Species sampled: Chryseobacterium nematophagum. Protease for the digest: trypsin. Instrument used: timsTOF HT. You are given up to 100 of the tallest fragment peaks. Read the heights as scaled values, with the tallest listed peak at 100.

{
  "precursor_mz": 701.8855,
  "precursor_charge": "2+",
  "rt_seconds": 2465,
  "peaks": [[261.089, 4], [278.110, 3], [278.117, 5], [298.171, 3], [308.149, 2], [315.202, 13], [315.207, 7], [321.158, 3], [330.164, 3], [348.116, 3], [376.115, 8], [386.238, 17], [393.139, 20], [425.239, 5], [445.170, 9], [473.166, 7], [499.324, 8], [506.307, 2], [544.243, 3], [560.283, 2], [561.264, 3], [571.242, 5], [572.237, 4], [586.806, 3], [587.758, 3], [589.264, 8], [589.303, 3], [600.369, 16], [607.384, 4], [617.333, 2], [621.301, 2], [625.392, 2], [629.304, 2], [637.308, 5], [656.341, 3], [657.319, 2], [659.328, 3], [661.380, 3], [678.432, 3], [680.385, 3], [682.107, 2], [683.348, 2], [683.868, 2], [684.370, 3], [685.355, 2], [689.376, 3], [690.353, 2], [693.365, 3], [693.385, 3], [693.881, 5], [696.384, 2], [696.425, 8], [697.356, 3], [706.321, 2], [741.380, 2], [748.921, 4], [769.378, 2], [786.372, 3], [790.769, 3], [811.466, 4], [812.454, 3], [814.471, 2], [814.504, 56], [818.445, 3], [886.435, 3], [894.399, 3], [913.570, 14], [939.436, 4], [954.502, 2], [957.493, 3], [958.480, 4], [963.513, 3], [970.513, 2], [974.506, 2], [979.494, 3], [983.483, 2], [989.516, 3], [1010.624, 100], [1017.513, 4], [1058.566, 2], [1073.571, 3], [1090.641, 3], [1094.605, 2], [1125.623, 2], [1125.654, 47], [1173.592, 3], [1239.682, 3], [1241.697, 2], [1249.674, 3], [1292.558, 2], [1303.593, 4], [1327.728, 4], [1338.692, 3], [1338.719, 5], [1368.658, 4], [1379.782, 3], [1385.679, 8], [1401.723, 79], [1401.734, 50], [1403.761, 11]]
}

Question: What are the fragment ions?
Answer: b2-NH3 = 261.089 | b2 = 278.117 | y3-NH3 = 298.171 | y3 = 315.202 | b3-NH3 = 376.115 | y4 = 386.238 | b3 = 393.139 | int(N[+0.9840]PVL) = 425.239 | b4-NH3 = 473.166 | y5 = 499.324 | a5 = 561.264 | b5-H2O = 571.242 | b5-NH3 = 572.237 | b5 = 589.264 | y6 = 600.369 | int(PVLTTL) = 625.392 | precursor-NH3++ = 693.365 | b7-NH3 = 786.372 | y8 = 814.504 | b8-H2O = 886.435 | y9 = 913.570 | y10 = 1010.624 | b9 = 1017.513 | y11 = 1125.654 | y12 = 1239.682

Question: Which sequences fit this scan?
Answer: YNN[+0.9840]PVLTTLAPAK, very high

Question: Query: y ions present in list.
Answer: y3, y4, y5, y6, y8, y9, y10, y11 and y12.

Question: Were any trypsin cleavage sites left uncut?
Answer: No, none.

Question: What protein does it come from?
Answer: RHS repeat-associated core domain-containing protein (D1631_08410, A0A3M7TFS6), residues 569 to 581; it is shared, with other genes numbering 2.